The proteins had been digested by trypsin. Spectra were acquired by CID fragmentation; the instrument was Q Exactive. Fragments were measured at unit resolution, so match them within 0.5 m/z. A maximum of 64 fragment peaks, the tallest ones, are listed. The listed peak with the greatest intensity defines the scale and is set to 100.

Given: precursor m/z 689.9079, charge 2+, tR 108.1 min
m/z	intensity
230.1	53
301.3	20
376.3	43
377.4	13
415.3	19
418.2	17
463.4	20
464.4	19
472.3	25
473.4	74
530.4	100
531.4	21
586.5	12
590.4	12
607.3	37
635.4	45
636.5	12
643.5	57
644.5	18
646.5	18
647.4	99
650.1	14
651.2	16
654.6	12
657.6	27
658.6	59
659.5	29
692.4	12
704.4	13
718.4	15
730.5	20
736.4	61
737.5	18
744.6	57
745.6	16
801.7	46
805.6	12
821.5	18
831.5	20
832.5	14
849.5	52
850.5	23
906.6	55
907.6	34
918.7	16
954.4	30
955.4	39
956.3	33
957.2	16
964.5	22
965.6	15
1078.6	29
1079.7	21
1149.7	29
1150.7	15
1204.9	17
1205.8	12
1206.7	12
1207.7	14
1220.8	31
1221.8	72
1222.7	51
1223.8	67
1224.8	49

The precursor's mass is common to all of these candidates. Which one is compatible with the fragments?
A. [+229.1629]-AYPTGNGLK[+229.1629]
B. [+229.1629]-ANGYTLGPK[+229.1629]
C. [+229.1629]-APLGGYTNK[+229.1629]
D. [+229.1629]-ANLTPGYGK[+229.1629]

Candidate B. b and y ions matched: 4 for A, 14 for B, 4 for C and 5 for D.

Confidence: 0.99
Peak labels: 376.3: y1 | 473.4: y2 | 530.4: y3 | 643.5: y4 | 744.6: y5 | 907.6: y6 | 964.5: y7 | 1078.6: y8 | 301.3: b1 | 415.3: b2 | 472.3: b3 | 635.4: b4 | 736.4: b5 | 849.5: b6 | 906.6: b7 | 718.4: b5-H2O | 831.5: b6-H2O | 821.5: a6 | 377.4: y1 isotope | 531.4: y3 isotope | 636.5: b4 isotope | 644.5: y4 isotope | 737.5: b5 isotope | 745.6: y5 isotope | 850.5: b6 isotope | 965.6: y7 isotope | 1079.7: y8 isotope